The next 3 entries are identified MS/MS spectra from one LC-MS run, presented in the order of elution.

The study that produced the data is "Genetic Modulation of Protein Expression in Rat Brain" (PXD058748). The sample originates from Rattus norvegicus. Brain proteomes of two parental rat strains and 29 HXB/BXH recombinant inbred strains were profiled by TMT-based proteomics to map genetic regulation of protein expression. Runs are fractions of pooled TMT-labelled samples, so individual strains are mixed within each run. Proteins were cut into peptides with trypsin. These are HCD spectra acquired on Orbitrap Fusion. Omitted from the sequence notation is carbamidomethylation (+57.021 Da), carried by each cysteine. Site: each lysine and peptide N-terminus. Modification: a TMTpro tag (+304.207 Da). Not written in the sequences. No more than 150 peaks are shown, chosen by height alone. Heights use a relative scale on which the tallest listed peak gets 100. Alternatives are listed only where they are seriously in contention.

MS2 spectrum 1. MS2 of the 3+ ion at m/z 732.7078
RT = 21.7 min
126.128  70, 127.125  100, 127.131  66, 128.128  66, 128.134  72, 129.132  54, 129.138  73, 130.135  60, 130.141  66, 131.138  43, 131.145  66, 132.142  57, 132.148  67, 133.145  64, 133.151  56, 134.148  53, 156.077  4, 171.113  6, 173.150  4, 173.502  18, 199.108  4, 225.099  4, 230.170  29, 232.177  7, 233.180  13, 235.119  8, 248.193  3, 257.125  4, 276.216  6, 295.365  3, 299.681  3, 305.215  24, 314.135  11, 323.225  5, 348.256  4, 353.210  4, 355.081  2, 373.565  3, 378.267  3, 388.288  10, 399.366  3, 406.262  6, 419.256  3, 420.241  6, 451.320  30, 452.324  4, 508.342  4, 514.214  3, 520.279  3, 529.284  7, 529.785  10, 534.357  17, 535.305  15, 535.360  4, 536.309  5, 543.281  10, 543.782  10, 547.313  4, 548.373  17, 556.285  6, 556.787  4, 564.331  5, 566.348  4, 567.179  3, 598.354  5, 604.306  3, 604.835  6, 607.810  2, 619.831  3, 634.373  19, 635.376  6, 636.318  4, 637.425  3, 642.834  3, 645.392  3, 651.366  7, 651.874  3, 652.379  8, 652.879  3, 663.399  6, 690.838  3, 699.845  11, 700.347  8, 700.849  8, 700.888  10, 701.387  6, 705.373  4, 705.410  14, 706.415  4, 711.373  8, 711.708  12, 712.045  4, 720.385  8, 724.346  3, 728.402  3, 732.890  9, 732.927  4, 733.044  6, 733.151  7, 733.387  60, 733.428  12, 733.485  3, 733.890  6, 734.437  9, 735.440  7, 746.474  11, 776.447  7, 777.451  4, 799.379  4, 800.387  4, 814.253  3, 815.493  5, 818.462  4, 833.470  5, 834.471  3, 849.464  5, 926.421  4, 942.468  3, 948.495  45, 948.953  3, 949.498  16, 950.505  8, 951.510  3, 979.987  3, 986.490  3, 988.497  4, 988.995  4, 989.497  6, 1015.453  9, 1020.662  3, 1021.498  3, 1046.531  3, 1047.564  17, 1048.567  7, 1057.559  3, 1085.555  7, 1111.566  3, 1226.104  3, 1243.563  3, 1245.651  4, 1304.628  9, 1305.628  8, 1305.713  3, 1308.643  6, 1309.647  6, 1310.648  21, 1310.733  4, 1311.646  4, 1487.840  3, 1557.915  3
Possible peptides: {"TEVAAGDHPTDAEM[+15.9949]K": "99%"}
Calculated mass: 2195.1025 Da
Peak identities:
- 451.320: y1
- 598.354: y2
- 299.681: y2²⁺
- 1111.566: y7
- 556.285: y7²⁺
- 406.262: b1
- 535.305: b2
- 634.373: b3
- 705.410: b4
- 776.447: b5
- 833.470: b6
- 948.495: b7
- 1085.555: b8
- 543.281: b8²⁺
- 699.845: b11²⁺
- 534.357: y2-CH4SO
- 663.399: y3-CH4SO
- 734.437: y4-CH4SO
- 849.464: y5-CH4SO
- 1047.564: y7-CH4SO
- 690.838: b11-H2O²⁺
- 378.267: a1
- 1057.559: a8
- 711.373: precursor-CH4SO³⁺
- 314.135: int PTD
- 514.214: int PTDAE
- 305.215: intact tag
- 126.128: tag reporter
- 127.125: tag reporter
- 127.131: tag reporter
- 128.128: tag reporter
- 128.134: tag reporter
- 129.132: tag reporter
- 129.138: tag reporter
- 130.135: tag reporter
- 130.141: tag reporter
- 131.138: tag reporter
- 131.145: tag reporter
- 132.142: tag reporter
- 132.148: tag reporter
- 133.145: tag reporter
- 133.151: tag reporter
- 134.148: tag reporter
- 452.324: y1 isotope
- 535.360: y2-CH4SO isotope
- 536.309: b2 isotope
- 543.782: b8²⁺ isotope
- 556.787: y7²⁺ isotope
- 635.376: b3 isotope
- 700.347: b11²⁺ isotope
- 700.849: b11²⁺ 2nd isotope
- 706.415: b4 isotope
- 711.708: precursor-CH4SO³⁺ isotope
- 712.045: precursor-CH4SO³⁺ 2nd isotope
- 735.440: y4-CH4SO isotope
- 777.451: b5 isotope
- 834.471: b6 isotope
- 949.498: b7 isotope
- 950.505: b7 2nd isotope
- 951.510: b7 3rd isotope
- 1048.567: y7-CH4SO isotope

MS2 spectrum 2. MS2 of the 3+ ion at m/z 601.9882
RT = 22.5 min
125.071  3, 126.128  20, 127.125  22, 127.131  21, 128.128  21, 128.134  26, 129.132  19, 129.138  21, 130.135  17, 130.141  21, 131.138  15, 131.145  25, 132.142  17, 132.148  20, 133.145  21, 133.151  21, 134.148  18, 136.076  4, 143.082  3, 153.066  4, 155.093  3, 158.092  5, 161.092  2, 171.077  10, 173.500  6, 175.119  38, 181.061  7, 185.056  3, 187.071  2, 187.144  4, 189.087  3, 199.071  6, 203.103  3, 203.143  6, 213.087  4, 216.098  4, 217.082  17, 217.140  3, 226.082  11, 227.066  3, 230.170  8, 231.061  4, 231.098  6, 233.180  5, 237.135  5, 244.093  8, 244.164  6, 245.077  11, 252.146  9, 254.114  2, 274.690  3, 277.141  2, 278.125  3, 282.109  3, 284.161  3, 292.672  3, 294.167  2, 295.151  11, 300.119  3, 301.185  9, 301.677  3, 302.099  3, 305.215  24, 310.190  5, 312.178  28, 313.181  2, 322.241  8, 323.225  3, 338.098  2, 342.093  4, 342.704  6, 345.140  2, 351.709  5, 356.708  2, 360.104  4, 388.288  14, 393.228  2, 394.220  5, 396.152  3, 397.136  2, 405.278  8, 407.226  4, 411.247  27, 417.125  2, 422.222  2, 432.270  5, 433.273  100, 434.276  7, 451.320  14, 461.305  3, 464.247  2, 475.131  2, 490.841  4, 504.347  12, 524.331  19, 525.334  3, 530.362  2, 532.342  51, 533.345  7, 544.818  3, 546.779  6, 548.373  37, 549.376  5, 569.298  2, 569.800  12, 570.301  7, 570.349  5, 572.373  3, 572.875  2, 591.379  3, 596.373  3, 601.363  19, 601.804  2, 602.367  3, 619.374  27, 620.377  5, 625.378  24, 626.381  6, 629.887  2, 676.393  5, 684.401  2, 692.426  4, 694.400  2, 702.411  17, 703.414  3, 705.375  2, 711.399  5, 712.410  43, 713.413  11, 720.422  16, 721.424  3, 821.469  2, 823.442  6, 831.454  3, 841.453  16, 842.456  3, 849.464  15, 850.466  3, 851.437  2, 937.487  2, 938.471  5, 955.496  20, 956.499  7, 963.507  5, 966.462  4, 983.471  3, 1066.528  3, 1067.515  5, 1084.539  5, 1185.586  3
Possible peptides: {"QVSTENESTLVHR": "99%"}
Calculated mass: 1802.9447 Da
Peak identities:
- 175.119: y1
- 312.178: y2
- 411.247: y3
- 524.331: y4
- 625.378: y5
- 712.410: y6
- 356.708: y6²⁺
- 841.453: y7
- 955.496: y8
- 1084.539: y9
- 1185.586: y10
- 433.273: b1
- 532.342: b2
- 619.374: b3
- 720.422: b4
- 849.464: b5
- 963.507: b6
- 158.092: y1-NH3
- 294.167: y2-H2O
- 295.151: y2-NH3
- 394.220: y3-NH3
- 694.400: y6-H2O
- 823.442: y7-H2O
- 937.487: y8-H2O
- 938.471: y8-NH3
- 1066.528: y9-H2O
- 1067.515: y9-NH3
- 702.411: b4-H2O
- 831.454: b5-H2O
- 405.278: a1
- 504.347: a2
- 591.379: a3
- 692.426: a4
- 821.469: a5
- 161.092: int ST-CO
- 171.077: int ST-H2O
- 189.087: int ST
- 199.071: int ES-H2O
- 203.103: int TE-CO
- 213.087: int TE-H2O
- 216.098: int EN-CO
- 217.082: int ES
- 226.082: int EN-H2O
- 231.098: int TE
- 237.135: int VH
- 244.093: int EN
- 345.140: int TEN
- 305.215: intact tag
- 126.128: tag reporter
- 127.125: tag reporter
- 127.131: tag reporter
- 128.128: tag reporter
- 128.134: tag reporter
- 129.132: tag reporter
- 129.138: tag reporter
- 130.135: tag reporter
- 130.141: tag reporter
- 131.138: tag reporter
- 131.145: tag reporter
- 132.142: tag reporter
- 132.148: tag reporter
- 133.145: tag reporter
- 133.151: tag reporter
- 134.148: tag reporter
- 313.181: y2 isotope
- 434.276: b1 isotope
- 525.334: y4 isotope
- 533.345: b2 isotope
- 620.377: b3 isotope
- 626.381: y5 isotope
- 703.414: b4-H2O isotope
- 713.413: y6 isotope
- 721.424: b4 isotope
- 842.456: y7 isotope
- 850.466: b5 isotope
- 956.499: y8 isotope

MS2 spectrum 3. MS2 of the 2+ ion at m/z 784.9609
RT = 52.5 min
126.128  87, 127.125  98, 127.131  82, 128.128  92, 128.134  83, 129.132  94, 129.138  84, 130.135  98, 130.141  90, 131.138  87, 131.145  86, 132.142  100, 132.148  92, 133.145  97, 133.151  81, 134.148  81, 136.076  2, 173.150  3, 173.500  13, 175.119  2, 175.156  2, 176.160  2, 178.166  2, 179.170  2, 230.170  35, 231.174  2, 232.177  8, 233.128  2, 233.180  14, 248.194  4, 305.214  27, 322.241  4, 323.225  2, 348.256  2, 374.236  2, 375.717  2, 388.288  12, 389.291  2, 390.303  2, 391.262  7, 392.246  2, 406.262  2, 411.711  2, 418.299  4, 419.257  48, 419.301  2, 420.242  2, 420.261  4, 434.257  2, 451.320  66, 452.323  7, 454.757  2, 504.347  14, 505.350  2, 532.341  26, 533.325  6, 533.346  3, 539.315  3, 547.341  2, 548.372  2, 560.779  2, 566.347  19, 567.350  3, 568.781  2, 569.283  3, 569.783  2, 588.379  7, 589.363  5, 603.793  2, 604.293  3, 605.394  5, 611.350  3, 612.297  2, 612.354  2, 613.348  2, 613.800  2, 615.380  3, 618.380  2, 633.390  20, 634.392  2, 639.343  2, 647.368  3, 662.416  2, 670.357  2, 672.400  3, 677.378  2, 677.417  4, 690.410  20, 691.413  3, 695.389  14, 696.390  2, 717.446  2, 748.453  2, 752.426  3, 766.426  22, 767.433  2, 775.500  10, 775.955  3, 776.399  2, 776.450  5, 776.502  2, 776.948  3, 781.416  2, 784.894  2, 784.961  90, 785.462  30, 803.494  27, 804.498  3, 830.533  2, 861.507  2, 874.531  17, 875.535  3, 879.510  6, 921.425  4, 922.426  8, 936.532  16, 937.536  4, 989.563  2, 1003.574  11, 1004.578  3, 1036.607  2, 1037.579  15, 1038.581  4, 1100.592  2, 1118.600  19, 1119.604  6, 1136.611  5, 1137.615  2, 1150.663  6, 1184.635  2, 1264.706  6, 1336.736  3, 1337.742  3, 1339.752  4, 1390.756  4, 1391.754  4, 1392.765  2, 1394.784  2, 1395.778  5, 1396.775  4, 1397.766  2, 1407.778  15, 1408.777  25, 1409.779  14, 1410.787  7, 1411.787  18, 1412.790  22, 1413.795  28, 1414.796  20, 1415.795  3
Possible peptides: {"NLTGLAEDK": "99%"}
Calculated mass: 1567.9067 Da
Peak identities:
- 451.320: y1
- 566.347: y2
- 695.389: y3
- 766.426: y4
- 879.510: y5
- 936.532: y6
- 1037.579: y7
- 1150.663: y8
- 419.257: b1
- 532.341: b2
- 633.390: b3
- 690.410: b4
- 803.494: b5
- 874.531: b6
- 1003.574: b7
- 1118.600: b8
- 677.378: y3-H2O
- 861.507: y5-H2O
- 615.380: b3-H2O
- 672.400: b4-H2O
- 1100.592: b8-H2O
- 391.262: a1
- 504.347: a2
- 605.394: a3
- 662.416: a4
- 775.500: a5
- 775.955: precursor-H2O²⁺
- 776.450: precursor-NH3²⁺
- 784.961: precursor²⁺
- 305.214: intact tag
- 126.128: tag reporter
- 127.125: tag reporter
- 127.131: tag reporter
- 128.128: tag reporter
- 128.134: tag reporter
- 129.132: tag reporter
- 129.138: tag reporter
- 130.135: tag reporter
- 130.141: tag reporter
- 131.138: tag reporter
- 131.145: tag reporter
- 132.142: tag reporter
- 132.148: tag reporter
- 133.145: tag reporter
- 133.151: tag reporter
- 134.148: tag reporter
- 420.261: b1 isotope
- 452.323: y1 isotope
- 505.350: a2 isotope
- 533.346: b2 isotope
- 567.350: y2 isotope
- 634.392: b3 isotope
- 691.413: b4 isotope
- 696.390: y3 isotope
- 767.433: y4 isotope
- 776.948: precursor-NH3²⁺ isotope
- 785.462: precursor²⁺ isotope
- 804.498: b5 isotope
- 875.535: b6 isotope
- 937.536: y6 isotope
- 1004.578: b7 isotope
- 1038.581: y7 isotope
- 1119.604: b8 isotope